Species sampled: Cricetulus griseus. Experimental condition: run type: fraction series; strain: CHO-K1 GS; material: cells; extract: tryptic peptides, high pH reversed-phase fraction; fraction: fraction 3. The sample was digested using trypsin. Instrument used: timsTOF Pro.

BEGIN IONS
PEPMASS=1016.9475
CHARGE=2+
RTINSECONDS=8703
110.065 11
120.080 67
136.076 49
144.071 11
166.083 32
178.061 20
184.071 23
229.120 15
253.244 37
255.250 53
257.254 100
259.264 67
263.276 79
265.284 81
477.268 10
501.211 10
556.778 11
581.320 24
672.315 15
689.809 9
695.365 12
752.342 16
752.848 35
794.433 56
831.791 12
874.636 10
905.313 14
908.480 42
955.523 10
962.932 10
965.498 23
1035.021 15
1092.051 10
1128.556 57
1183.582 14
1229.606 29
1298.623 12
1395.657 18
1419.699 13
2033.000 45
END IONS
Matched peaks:
120.08: immonium F
1128.56: b7
794.43: b4
136.08: immonium Y
908.48: b5
166.08: y1
1229.61: b8
581.32: b2
965.50: b6
905.31: y7
695.37: b3
Interpretation: [TMTpro]-FENVNGYTNC[Carbamidomethyl]C[Carbamidomethyl]FGF, probability 99%
Precursor error: +1.2 ppm
Bond coverage: 8 of 13
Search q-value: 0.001
Taxon: Cricetulus griseus
Observed mass: 2031.880 Da
Specificity: one end was not made by the enzyme